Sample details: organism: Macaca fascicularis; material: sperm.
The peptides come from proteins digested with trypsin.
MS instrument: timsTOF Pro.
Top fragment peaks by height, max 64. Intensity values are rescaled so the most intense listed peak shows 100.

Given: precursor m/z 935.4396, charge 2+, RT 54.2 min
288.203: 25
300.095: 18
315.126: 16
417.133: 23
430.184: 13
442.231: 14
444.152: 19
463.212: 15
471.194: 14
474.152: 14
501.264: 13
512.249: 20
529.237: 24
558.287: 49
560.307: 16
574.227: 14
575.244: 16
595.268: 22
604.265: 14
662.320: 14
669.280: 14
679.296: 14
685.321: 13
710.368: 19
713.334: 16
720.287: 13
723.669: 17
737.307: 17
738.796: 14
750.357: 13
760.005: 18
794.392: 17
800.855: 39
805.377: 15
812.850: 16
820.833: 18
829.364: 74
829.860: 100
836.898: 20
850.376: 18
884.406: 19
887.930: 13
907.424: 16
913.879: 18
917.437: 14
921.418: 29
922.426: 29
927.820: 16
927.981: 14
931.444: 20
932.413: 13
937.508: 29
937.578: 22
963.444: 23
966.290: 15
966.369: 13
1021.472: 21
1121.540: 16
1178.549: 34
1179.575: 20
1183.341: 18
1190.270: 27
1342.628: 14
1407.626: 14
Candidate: VIGN(deam)GSYGTVYEAFYTK
Match confidence: medium, 75%
Runners-up: something unlisted (very low, 25%)
Precursor neutral mass: 1868.865 Da
Fragment assignments:
mz,ion
558.287,y4
921.418,y7
1121.540,y9
800.855,y14²⁺
829.364,y15²⁺
931.444,b10-H2O
829.860,y15²⁺ M+1
922.426,y7 M+1